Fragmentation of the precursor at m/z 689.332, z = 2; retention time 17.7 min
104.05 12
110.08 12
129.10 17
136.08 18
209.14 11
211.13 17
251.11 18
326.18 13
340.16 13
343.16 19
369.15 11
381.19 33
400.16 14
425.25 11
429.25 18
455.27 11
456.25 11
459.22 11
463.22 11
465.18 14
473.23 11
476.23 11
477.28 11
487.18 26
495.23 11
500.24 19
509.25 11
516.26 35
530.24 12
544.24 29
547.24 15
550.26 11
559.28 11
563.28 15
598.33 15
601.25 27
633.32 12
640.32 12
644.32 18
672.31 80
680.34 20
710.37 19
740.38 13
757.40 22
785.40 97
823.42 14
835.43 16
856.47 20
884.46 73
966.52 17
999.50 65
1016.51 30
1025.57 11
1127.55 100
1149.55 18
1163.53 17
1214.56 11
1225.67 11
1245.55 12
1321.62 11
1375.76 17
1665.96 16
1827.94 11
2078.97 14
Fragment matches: b11+ = 1127.55; b8+ = 785.40; b7+ = 672.31; b9+ = 884.46; b10+ = 999.50; a5+ = 516.26; b4+ = 381.19; b5+ = 544.24; b6+ = 601.25; a8+ = 757.40; prec-H2O++ = 680.34; a9+ = 856.47; int. VDQ = 343.16; b10++ = 500.24; a7+ = 644.32; y2+ = 251.11; imm(M) = 104.05; int. IVDQ = 456.25
Peptide call: AATHYGAIVDQMT
Confidence: 99%
Modified residues: none | Chemical formula: C59H92N16O20S | Explained intensity: 52% | Source protein: Lysosomal alpha-mannosidase (MAN2B1, O00754) | Protein's organism: Homo sapiens | Observed mass: 1376.649 Da | Order not fixed by the main ion series: A1-H4, M12-T13

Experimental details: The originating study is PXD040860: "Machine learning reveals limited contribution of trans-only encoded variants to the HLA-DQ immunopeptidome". Taxonomy: Homo sapiens. The sample: run type: fraction series; strain: IHW09063; material: HLA-homozygous B lymphoblastoid cells; medium: RPMI with 15% fetal bovine serum and sodium pyruvate; extract: HLA-DQ-bound peptides (SPVL3 antibody affinity eluate); fraction: RP-HPLC fraction 21. Protease digestion: not performed. Acquisition instrument: TripleTOF 5600.